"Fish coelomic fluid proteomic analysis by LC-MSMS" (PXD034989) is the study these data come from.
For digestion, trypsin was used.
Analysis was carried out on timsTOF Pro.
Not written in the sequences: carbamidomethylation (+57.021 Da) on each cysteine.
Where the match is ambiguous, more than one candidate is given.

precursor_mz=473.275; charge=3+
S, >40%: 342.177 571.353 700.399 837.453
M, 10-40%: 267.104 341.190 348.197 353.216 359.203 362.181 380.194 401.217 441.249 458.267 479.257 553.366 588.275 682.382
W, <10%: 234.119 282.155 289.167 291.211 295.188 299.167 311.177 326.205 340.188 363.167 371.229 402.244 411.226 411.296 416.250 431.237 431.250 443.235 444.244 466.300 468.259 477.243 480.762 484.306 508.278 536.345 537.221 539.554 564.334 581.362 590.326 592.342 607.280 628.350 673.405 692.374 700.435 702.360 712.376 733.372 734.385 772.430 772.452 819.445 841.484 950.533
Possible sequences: {"KIEPLHELVPSR": "secure"}
Mods: none | Elemental formula: C64H108N18O18 | Monoisotopic mass: 1416.8089 Da | Explained intensity: 58% | Backbone bonds with an ion: 7 of 11 | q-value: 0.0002
Identified fragments: {"y(3)-H2O": 341.190, "y(3)-NH3": 342.177, "b(3)-H2O": 353.216, "y(3)": 359.203, "b(3)": 371.229, "y(4)-NH3": 441.249, "y(4)": 458.267, "internal EPLH": 477.243, "internal HELV": 479.257, "a(5)": 553.366, "b(5)-NH3": 564.334, "y(5)": 571.353, "b(5)": 581.362, "internal PLHEL": 590.326, "y(6)-H2O": 682.382, "y(6)": 700.399, "y(7)-H2O": 819.445, "y(7)": 837.453, "y(8)": 950.533}